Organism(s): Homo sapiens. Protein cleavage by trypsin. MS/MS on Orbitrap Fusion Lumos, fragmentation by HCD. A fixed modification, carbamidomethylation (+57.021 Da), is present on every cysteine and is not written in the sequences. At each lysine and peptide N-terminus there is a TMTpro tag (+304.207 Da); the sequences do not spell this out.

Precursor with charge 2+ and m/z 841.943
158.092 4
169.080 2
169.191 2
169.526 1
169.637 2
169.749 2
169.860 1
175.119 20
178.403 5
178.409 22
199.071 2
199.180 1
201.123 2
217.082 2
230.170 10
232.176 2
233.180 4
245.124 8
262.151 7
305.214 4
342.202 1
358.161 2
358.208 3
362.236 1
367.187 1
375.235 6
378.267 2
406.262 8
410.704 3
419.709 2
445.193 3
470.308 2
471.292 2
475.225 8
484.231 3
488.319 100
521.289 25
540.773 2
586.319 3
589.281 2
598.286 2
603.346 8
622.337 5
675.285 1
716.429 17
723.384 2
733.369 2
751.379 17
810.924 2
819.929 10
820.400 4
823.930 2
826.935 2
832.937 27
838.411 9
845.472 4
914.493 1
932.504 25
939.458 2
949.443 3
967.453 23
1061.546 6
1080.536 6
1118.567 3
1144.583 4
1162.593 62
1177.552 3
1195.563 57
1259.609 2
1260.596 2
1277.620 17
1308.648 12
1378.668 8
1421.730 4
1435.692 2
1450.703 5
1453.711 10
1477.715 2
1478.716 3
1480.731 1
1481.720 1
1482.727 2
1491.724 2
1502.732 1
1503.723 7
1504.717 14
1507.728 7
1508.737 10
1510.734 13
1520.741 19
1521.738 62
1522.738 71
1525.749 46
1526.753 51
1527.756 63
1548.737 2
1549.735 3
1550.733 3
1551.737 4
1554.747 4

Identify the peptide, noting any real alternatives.
TDTESELDLISR
Match confidence: 0.99
Alternatives: none in contention

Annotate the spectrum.
y1 175.12
y2 262.15
y3 375.24
y4 488.32
y5 603.35
y6 716.43
y7 845.47
y8 932.50
y9 1061.55
y10 1162.59
y11 1277.62
b1 406.26
b2 521.29
b3 622.34
b4 751.38
b5 838.41
b6 967.45
b7 1080.54
b8 1195.56
b9 1308.65
b10 1421.73
y1-NH3 158.09
y2-NH3 245.12
y3-NH3 358.21
y4-H2O 470.31
y4-NH3 471.29
y5-NH3 586.32
y8-H2O 914.49
y10-H2O 1144.58
y11-H2O 1259.61
y11-NH3 1260.60
b4-H2O 733.37
b5-H2O 820.40
b6-H2O 949.44
b8-H2O 1177.55
a1 378.27
a4 723.38
a6 939.46
precursor-H2O++ 832.94
int DT-H2O 199.07
int IS 201.12
int DT 217.08
int LDL 342.20
int ELD 358.16
int SELD 445.19
intact tag 305.21

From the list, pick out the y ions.
y1, y2, y3, y4, y5, y6, y7, y8, y9, y10 and y11.

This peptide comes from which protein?
C-1-tetrahydrofolate synthase, cytoplasmic (MTHFD1, P11586), residues 761 to 772.

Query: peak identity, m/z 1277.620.
The identity of the m/z 1277.620 peak is y11: the last 11 residues (DTESELDLISR), charge 1+.